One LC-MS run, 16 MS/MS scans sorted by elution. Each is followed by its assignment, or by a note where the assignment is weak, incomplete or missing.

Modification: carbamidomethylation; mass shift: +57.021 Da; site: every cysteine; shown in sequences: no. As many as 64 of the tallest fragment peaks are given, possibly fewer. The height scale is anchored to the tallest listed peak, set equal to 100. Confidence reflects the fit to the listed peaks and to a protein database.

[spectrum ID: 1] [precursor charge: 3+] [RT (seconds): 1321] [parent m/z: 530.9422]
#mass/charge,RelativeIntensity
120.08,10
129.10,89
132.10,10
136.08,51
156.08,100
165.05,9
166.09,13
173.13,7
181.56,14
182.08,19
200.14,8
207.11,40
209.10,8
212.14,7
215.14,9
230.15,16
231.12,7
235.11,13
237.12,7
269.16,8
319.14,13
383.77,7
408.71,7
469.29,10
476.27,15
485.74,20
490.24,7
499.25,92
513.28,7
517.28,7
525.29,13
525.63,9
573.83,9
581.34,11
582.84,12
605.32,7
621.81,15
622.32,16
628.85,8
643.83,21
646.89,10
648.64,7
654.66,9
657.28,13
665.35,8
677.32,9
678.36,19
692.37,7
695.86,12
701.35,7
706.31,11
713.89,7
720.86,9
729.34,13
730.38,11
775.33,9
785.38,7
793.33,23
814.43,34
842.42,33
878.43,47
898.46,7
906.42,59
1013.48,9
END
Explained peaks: 182.08 y1+ +Y; 319.14 y2+ +H; 657.28 y5+ +SNH; 785.38 y6+ +K; 898.46 y7+ +L; 1013.48 y8+ +D; 621.81 y10++ +TK; 678.36 y11++ +I; 235.11 b2+ +AY; 692.37 b6+; 695.86 b12-H2O++; 207.11 a2+; 136.08 imm. Y; 622.32 y10++ isotope
Best hit: AYITKDLKSNHHY at M+1
Posterior probability: 99%
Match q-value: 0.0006; From protein: Ankyrin repeat and sterile alpha motif domain-containing protein 1B (ANKS1B, Q7Z6G8); Protein's organism: Homo sapiens

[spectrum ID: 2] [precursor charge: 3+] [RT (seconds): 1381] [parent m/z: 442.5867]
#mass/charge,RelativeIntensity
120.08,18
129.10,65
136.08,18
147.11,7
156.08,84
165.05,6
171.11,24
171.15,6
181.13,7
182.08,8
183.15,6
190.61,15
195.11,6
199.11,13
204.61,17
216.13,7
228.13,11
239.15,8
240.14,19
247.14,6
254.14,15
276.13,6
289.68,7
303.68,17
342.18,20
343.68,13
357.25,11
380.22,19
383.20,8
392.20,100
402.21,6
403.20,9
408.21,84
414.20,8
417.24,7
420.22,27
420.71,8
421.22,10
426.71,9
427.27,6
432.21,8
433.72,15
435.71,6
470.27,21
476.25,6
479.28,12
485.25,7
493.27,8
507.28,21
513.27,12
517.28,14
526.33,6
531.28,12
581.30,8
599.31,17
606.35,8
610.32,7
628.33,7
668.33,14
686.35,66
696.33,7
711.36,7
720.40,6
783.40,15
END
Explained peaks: 493.27 y4+; 247.14 y4++; 720.40 y6+ +VQ; 408.21 b4+; 204.61 b4++; 507.28 b5+ +V; 254.14 b5++; 606.35 b6+ +V; 303.68 b6++; 417.24 b8++ +VQ; 276.13 y2-H2O+; 476.25 y4-NH3+; 380.22 a4+; 479.28 a5+; 427.27 int(VQKA); 120.08 imm. F
Best hit: RGGHVVVQKAQF
Posterior probability: 80%
Other candidates: another sequence or form (20%)

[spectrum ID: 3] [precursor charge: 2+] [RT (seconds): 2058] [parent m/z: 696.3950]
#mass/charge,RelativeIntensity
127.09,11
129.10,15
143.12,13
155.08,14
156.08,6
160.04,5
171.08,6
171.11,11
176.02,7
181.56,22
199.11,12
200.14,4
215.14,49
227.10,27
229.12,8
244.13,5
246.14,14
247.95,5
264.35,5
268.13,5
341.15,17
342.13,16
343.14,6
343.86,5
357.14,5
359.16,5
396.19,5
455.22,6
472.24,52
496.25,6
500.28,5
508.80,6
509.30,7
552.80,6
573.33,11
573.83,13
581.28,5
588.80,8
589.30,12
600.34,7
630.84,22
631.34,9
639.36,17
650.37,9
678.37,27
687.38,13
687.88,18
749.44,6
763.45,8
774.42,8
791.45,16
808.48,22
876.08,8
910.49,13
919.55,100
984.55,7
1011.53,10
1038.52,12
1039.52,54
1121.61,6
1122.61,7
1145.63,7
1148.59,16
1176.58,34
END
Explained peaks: 246.14 y2+ +NL; 472.24 y4+ +PE; 600.34 y5+ +K; 984.55 y8+ +RDL; 1121.61 y9+ +H; 171.11 b2+ +GI; 678.37 b6+; 791.45 b7+ +L; 919.55 b8+ +K; 508.80 b9++ +P; 1145.63 b10+ +E; 573.33 b10++; 229.12 y2-NH3+; 455.22 y4-NH3+; 552.80 y9-NH3++; 774.42 b7-NH3+; 500.28 b9-NH3++; 143.12 a2+; 650.37 a6+; 687.38 precursor-NH3++; 341.15 int(PEN); 509.30 b9++ isotope; 573.83 b10++ isotope; 687.88 precursor-NH3++ isotope
Best hit: GIVHRDLKPENL at M+1
Posterior probability: 99%
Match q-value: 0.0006

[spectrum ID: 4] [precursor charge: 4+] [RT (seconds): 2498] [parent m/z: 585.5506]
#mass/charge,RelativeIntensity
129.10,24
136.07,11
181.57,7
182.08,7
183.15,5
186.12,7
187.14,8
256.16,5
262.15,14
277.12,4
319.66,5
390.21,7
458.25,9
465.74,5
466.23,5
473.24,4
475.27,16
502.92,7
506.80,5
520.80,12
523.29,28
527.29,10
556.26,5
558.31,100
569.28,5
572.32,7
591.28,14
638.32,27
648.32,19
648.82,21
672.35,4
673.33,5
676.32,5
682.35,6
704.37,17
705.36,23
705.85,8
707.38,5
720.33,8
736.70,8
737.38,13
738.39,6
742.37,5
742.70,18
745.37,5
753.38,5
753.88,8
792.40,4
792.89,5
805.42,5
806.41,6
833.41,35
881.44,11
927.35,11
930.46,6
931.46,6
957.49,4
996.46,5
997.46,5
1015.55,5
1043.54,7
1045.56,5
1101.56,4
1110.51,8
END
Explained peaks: 182.08 y1+ +Y; 523.29 y4+ +GKR; 262.15 y4++; 638.32 y5+ +N[Deamidated]; 319.66 y5++; 737.38 y6+ +V; 881.44 y8+ +GS; 996.46 y9+ +D; 1110.51 y10+ +N; 648.32 y12++ +GK; 753.38 y14++ +PL; 742.37 y20+++; 704.37 b6+; 833.41 b7+ +E; 930.46 b8+ +P; 465.74 b8++; 1043.54 b9+ +L; 806.41 y7-H2O+; 572.32 b5-NH3+; 792.40 b15-H2O++; 1015.55 a9+; 136.07 imm. Y; 466.23 b8++ isotope; 648.82 y12++ isotope; 705.36 b6+ isotope; 753.88 y14++ isotope; 792.89 b15-H2O++ isotope; 931.46 b8+ isotope; 997.46 y9+ isotope
Best hit: IGVRYDEPLGKNDGSVN[Deamidated]GKRY at M+1
Posterior probability: 90%
From protein: Tubulin-folding cofactor B (TBCB, Q99426); Protein's organism: Homo sapiens

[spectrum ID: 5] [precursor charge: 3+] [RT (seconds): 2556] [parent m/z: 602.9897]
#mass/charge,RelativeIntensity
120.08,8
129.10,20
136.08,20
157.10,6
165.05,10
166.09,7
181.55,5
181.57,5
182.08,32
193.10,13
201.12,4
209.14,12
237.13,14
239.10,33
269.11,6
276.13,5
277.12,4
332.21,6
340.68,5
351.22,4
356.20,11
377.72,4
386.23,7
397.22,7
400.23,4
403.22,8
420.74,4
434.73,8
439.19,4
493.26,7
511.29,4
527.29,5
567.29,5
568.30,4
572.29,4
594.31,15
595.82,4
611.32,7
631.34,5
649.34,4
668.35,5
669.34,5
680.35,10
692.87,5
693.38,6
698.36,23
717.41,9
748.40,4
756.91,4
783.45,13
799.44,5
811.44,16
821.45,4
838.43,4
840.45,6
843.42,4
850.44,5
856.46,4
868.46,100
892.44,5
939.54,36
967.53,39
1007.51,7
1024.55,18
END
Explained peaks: 166.09 y1+ +F; 821.45 y7+; 1007.51 y9+ +GE; 799.44 b7+; 400.23 b7++; 856.46 b8+ +G; 493.26 b9++ +E; 572.29 b11++ +AS; 692.87 b13++ +KL; 756.91 b14++ +Q; 276.13 y2-H2O+; 277.12 y2-NH3+; 668.35 b6-H2O+; 669.34 b6-NH3+; 748.40 b14-NH3++; 120.08 imm. F
Best hit: KNREASLGEASKLQQF at M+1
Posterior probability: 90%
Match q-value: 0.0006; From protein: Spectrin beta chain, non-erythrocytic 1 (SPTBN1, Q01082); Protein's organism: Homo sapiens

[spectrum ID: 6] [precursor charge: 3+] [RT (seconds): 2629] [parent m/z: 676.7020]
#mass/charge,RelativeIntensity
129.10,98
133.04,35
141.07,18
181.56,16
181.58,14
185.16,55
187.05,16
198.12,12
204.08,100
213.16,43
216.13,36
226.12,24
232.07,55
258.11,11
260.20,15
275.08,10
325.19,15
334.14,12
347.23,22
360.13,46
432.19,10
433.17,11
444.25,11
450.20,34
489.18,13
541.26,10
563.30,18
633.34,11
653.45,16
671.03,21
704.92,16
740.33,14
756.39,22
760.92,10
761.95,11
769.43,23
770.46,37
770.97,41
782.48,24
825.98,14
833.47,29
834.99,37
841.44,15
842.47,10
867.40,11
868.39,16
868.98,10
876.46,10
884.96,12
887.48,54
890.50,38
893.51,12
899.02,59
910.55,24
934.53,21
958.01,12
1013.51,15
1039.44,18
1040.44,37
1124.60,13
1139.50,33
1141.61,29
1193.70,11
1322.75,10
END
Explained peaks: 260.20 y2+ +KL; 347.23 y3+ +S; 563.30 y5+ +SE; 887.48 y8+ +PQV; 444.25 y8++; 770.46 y14++; 834.99 y15++ +E; 899.02 y16++ +Q; 934.53 y17++ +A; 232.07 b2+ +CA; 360.13 b3+ +Q; 489.18 b4+ +E; 1013.51 b9+; 1141.61 b10+ +K; 841.44 b15++; 884.96 b16++ +S; 761.95 y14-NH3++; 825.98 y15-H2O++; 890.50 y16-NH3++; 740.33 b7-H2O+; 1124.60 b10-NH3+; 133.04 a1+; 204.08 a2+; 671.03 precursor-NH3+++; 185.16 int(VI-CO); 198.12 int(PQ-CO); 213.16 int(VI); 216.13 int(SK); 226.12 int(PQ); 258.11 int(QE); 325.19 int(PQV); 541.26 int(PQVSE); 770.97 y14++ isotope
Best hit: CAQEGVIRVKPQVSESKL
Posterior probability: 99%
Precursor error: +0.4 ppm; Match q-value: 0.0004; From protein: Acyl-coenzyme A thioesterase 8 (ACOT8, O14734); Protein's organism: Homo sapiens; Termini: one end was not made by the enzyme

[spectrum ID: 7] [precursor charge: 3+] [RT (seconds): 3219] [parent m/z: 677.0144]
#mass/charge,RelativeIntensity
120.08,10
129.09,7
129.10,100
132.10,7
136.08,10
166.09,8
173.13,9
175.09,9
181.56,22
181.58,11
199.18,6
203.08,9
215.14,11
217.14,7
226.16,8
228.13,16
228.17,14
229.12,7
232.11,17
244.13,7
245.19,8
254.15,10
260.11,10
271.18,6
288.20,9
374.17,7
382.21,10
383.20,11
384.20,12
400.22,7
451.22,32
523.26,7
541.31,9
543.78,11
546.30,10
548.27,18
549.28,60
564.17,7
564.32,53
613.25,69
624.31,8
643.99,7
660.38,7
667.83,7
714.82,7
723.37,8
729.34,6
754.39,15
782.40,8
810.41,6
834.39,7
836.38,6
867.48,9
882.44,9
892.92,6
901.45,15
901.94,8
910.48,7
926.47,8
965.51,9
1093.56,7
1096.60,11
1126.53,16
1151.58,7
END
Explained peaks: 132.10 y1+ +L; 245.19 y2+ +L; 1096.60 y9+; 901.45 y16++; 643.99 y17+++ +K; 228.17 b2+ +VK; 374.17 b7++; 714.82 b13++; 892.92 b16++ +KVE; 729.34 b7-H2O+
Best hit: VKAMDDSSVTEHQKVELL
Posterior probability: 85%
Other candidates: another sequence or form (15%)
Precursor error: +0.8 ppm; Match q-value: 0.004; From protein: Carnitine O-acetyltransferase (CRAT, P43155); Protein's organism: Homo sapiens

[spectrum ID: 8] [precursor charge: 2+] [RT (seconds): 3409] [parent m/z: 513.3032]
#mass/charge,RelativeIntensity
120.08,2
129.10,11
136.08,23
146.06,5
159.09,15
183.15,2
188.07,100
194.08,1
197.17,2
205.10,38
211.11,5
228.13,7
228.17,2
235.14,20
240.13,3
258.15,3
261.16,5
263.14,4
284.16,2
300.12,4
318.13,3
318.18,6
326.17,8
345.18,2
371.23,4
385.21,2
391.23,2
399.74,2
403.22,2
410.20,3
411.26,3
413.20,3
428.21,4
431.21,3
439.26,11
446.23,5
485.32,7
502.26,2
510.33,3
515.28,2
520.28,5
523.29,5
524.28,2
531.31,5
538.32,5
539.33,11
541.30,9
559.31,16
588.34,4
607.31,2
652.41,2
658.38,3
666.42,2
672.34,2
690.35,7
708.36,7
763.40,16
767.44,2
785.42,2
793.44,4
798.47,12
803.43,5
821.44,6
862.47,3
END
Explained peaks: no assignments
Best hit: no confident match

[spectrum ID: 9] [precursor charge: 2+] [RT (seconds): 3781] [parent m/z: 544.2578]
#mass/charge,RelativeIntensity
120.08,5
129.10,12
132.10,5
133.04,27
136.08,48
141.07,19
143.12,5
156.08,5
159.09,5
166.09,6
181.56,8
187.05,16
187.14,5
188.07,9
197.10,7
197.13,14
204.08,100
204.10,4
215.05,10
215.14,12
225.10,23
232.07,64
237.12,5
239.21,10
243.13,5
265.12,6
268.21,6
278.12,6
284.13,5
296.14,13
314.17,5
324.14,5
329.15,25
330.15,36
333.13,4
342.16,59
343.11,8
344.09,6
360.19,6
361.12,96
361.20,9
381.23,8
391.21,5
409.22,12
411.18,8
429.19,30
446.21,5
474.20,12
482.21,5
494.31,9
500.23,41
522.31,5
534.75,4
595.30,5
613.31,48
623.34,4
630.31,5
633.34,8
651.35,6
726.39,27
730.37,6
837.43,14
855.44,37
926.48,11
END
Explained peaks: 342.16 y2+ +HW; 429.19 y3+ +S; 500.23 y4+ +A; 613.31 y5+ +I; 726.39 y6+ +I; 855.44 y7+ +E; 926.48 y8+ +A; 232.07 b2+ +CA; 361.12 b3+ +E; 474.20 b4+ +I; 324.14 y2-H2O+; 411.18 y3-H2O+; 482.21 y4-H2O+; 595.30 y5-H2O+; 837.43 y7-H2O+; 343.11 b3-H2O+; 133.04 a1+; 204.08 a2+; 333.13 a3+; 446.21 a4+; 534.75 precursor-H2O++; 197.10 int(SH-CO); 215.14 int(EI-CO); 225.10 int(SH); 243.13 int(EI); 278.12 int(ASH-H2O); 296.14 int(ASH); 314.17 int(AEI); 409.22 int(IASH); 159.09 imm. W
Best hit: CAEIIASHW at M+1
Posterior probability: 99%
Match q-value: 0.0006; From protein: Rabankyrin-5 (ANKFY1, Q9P2R3); Protein's organism: Homo sapiens

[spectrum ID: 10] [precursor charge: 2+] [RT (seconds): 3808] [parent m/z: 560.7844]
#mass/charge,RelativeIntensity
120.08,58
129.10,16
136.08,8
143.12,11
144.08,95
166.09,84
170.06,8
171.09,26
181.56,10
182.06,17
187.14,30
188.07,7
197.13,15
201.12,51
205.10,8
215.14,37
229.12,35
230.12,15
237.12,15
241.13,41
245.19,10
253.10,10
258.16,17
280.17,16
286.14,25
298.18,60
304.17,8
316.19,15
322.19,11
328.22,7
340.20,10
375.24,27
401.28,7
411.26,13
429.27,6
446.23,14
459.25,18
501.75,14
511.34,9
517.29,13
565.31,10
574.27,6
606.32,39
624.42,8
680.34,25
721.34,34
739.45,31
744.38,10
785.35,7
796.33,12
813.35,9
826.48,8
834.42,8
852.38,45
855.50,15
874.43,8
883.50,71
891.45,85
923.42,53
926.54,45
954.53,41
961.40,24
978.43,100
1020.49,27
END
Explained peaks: 166.09 y1+ +F; 322.19 y2+ +R; 459.25 y3+ +H; 606.32 y4+ +F; 721.34 y5+ +D; 834.42 y6+ +L; 891.45 y7+ +G; 446.23 y7++; 1020.49 y8+ +E; 229.12 b2+ +VE; 286.14 b3+ +G; 874.43 y7-NH3+; 501.75 y8-H2O++; 201.12 a2+; 120.08 imm. F
Best hit: VEGLDFHRF at M+1
Posterior probability: 99%
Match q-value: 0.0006; From protein: Calcium/calmodulin-dependent protein kinase type II subunit alpha (CAMK2A, Q9UQM7); Protein's organism: Homo sapiens

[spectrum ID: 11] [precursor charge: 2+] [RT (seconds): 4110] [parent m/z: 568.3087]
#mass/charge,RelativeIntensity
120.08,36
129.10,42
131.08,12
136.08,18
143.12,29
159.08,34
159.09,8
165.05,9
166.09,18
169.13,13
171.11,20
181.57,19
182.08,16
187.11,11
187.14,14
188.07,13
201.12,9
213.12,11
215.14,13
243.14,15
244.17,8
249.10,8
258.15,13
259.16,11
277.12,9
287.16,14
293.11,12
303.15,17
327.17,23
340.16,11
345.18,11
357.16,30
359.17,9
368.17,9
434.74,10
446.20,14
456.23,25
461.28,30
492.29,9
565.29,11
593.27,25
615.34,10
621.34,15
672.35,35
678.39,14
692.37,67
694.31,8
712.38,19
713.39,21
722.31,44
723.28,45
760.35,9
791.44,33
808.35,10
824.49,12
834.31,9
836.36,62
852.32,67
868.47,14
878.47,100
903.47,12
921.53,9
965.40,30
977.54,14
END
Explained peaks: 166.09 y1+ +F; 492.29 y4+ +RVA; 621.34 y5+ +E; 692.37 y6+ +A; 791.44 y7+ +V; 878.47 y8+ +S; 977.54 y9+ +V; 159.08 b2+ +SA; 258.15 b3+ +V; 345.18 b4+ +S; 327.17 b4-H2O+; 131.08 a2+; 120.08 imm. F
Best hit: SAVSVAERVAF
Posterior probability: 99%
Precursor error: -0.4 ppm; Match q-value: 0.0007; From protein: ATP-dependent RNA helicase A (DHX9, Q08211); Protein's organism: Homo sapiens; Termini: one end was not made by the enzyme

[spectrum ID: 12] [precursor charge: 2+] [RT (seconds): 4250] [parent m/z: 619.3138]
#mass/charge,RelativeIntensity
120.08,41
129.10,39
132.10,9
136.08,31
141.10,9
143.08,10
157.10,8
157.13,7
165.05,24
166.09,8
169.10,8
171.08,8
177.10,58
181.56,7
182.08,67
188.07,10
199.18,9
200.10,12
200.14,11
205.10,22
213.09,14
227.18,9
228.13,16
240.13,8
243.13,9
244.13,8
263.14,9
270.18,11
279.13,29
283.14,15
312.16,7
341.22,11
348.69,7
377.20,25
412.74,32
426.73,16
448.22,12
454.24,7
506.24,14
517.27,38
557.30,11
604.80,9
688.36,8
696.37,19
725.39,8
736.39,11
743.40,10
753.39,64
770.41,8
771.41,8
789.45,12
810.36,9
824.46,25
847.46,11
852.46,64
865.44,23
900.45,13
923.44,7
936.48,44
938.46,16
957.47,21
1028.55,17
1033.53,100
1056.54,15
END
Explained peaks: 182.08 y1+ +Y; 736.39 y6+; 865.44 y7+ +E; 936.48 y8+ +A; 1033.53 y9+ +P; 517.27 y9++; 205.10 b2+ +GF; 771.41 b7+; 900.45 b8+ +E; 957.47 b9+ +G; 1056.54 b10+ +V; 263.14 y2-H2O+; 177.10 a2+; 1028.55 a10+; 129.10 int(GV-CO); 141.10 int(PA-CO); 157.10 int(GV); 169.10 int(PA); 243.13 int(LE); 454.24 int(PAER); 696.37 int(PAERLE); 120.08 imm. F; 136.08 imm. Y
Best hit: GFPAERLEGVY
Posterior probability: 99%
Precursor error: -0.7 ppm; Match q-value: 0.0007; From protein: Phosphatidylinositol 3,4,5-trisphosphate 3-phosphatase and dual-specificity protein phosphatase PTEN (PTEN, P60484); Protein's organism: Homo sapiens; Termini: one end was not made by the enzyme

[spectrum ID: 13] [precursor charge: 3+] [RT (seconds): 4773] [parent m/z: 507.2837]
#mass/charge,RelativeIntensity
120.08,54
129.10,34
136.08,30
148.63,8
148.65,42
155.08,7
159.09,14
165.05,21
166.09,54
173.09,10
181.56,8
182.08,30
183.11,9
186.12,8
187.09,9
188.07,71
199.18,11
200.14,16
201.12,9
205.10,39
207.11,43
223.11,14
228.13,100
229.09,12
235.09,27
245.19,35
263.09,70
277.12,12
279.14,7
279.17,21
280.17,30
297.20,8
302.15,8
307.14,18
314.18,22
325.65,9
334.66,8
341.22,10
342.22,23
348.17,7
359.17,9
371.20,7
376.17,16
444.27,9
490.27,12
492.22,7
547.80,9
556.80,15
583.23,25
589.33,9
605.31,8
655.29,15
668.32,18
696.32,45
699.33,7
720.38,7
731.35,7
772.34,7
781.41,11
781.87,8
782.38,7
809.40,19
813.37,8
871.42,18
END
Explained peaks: 182.08 y1+ +Y; 772.34 b8+; 871.42 b9+ +V; 556.80 b11++ +KL; 547.80 b11-H2O++; 173.09 a2+; 136.08 imm. Y
Best hit: AEGKADAEVKLILY
Posterior probability: 80%
Other candidates: another sequence or form (20%)

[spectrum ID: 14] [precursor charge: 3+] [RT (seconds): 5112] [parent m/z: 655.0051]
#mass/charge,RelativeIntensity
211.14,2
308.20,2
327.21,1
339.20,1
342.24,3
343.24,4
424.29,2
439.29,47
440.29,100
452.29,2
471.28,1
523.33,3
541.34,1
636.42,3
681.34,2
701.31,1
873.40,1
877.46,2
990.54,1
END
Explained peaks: 701.31 y6+; 873.40 y8+ +TA; 681.34 b6+; 877.46 b8+ +PV; 990.54 b9+ +L
Best hit: AFHPVEPVLVTASEDHTL at M+1
Posterior probability: 90%
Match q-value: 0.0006; From protein: Striatin-3 (STRN3, Q13033); Protein's organism: Homo sapiens

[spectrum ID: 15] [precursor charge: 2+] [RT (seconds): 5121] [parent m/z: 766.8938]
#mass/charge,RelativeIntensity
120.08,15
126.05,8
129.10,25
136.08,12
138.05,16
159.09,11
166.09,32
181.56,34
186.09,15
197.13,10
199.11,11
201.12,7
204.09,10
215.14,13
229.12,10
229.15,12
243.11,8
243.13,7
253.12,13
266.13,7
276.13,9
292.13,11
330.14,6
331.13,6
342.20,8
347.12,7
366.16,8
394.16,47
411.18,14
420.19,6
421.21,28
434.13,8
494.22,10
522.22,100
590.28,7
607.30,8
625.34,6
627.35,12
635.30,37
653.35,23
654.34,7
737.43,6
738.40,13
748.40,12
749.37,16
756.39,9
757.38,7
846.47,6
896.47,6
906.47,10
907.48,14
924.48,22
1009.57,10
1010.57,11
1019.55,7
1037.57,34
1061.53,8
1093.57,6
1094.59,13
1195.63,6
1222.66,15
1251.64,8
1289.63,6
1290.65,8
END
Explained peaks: 166.09 y1+ +F; 253.12 y2+ +S; 1061.53 y10+; 243.13 b2+ +EL; 627.35 b5+ +DLR; 756.39 b6+ +E; 924.48 b8+ +PA; 1037.57 b9+ +L; 1094.59 b10+ +G; 1222.66 b11+ +Q; 292.13 y3-H2O+; 420.19 y4-H2O+; 906.47 b8-H2O+; 1019.55 b9-H2O+; 215.14 a2+; 1009.57 a9+; 757.38 precursor-H2O++; 243.11 int(GQG); 342.20 int(LDL); 120.08 imm. F; 1010.57 a9+ isotope
Best hit: ELDLREPALGQGSF at M+1
Posterior probability: 99%
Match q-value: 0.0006; From protein: Ribosomal protein S6 kinase alpha-4 (RPS6KA4, O75676); Protein's organism: Homo sapiens

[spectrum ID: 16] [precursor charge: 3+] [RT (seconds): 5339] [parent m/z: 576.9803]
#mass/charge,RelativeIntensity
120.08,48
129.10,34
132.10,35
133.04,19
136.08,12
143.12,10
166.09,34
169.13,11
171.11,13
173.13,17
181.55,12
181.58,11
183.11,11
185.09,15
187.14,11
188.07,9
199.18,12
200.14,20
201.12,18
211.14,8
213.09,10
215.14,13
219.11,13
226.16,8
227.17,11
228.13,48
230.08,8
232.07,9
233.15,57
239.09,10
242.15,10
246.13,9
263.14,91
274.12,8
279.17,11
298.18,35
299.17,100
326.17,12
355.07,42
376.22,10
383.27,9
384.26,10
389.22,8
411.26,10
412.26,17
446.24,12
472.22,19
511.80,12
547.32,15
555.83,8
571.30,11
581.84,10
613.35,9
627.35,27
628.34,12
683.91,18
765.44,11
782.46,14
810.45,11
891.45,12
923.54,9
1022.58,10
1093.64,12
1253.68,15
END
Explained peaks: 132.10 y1+ +L; 233.15 y2+ +T; 230.08 b2+ +DN; 472.22 b4+ +KN; 810.45 b7+ +PKI; 923.54 b8+ +I; 1022.58 b9+ +V; 511.80 b9++; 1093.64 b10+ +A; 547.32 b10++; 1253.68 b11+ +C; 627.35 b11++; 215.14 y2-H2O+; 133.04 imm. C(cam)
Best hit: DNKNPKIIVACIETL at M+1
Posterior probability: 90%
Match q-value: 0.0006; From protein: Cytoskeleton-associated protein 5 (CKAP5, Q14008); Protein's organism: Homo sapiens

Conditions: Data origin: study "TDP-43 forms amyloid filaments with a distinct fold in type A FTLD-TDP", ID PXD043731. The sample derives from Homo sapiens. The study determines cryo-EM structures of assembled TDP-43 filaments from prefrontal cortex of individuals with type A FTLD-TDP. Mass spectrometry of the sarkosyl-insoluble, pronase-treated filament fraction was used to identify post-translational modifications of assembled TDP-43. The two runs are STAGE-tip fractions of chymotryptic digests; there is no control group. Protein cleavage by chymotrypsin. Instrument and fragmentation method: Orbitrap Eclipse, HCD.